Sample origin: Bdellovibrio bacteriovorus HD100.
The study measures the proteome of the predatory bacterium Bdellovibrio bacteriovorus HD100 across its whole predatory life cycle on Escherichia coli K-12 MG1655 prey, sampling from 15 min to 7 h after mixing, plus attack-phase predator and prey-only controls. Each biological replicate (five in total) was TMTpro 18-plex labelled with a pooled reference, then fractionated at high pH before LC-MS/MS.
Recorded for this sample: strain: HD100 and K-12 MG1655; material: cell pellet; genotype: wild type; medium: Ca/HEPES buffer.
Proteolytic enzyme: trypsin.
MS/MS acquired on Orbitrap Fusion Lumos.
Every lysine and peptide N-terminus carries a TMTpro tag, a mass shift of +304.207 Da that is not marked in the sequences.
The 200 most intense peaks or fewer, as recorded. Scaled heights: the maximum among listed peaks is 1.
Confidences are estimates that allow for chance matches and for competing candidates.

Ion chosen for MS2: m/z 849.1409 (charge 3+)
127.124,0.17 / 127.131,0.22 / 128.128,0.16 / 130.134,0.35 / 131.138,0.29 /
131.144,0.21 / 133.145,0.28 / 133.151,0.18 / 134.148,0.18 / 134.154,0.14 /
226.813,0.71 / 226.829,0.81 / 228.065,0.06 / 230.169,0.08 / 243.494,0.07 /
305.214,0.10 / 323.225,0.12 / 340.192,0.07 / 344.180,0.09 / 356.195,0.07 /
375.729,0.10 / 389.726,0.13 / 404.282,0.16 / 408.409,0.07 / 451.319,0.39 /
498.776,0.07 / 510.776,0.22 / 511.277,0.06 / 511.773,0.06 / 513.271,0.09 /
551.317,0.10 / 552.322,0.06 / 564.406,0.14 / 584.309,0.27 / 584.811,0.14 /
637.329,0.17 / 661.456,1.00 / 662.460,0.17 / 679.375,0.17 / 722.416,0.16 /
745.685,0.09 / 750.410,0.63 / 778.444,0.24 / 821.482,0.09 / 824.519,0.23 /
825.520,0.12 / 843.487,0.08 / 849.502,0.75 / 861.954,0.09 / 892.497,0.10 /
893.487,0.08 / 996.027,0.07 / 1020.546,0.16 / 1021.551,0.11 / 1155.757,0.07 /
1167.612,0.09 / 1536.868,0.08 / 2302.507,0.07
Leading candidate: VM(+15.99)QVNQFAQLNQYPLK
Probability: 99%
Other contenders: n/a
Mods: oxidation on M2; Matched intensity: 49%; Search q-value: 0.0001; Source protein: ATP-dependent Clp protease adapter protein ClpS (clpS, Q6MNG7); Observed mass: 2544.401 Da
Ions assigned: 451.32 -> y(1) +K; 564.41 -> y(2) +L; 661.46 -> y(3) +P; 824.52 -> y(4) +Y; 404.28 -> b(1) +V; 551.32 -> b(2) +M(+15.99); 679.38 -> b(3) +Q; 778.44 -> b(4) +V; 1020.55 -> b(6) +NQ; 1167.61 -> b(7) +F; 356.20 -> QLN internal; 305.21 -> cleaved tag; 127.12 -> reporter; 127.13 -> reporter; 128.13 -> reporter; 130.13 -> reporter; 131.14 -> reporter; 131.14 -> reporter; 133.15 -> reporter; 133.15 -> reporter; 134.15 -> reporter; 134.15 -> reporter; 552.32 -> b(2) isotope; 662.46 -> y(3) isotope; 825.52 -> y(4) isotope; 1021.55 -> b(6) isotope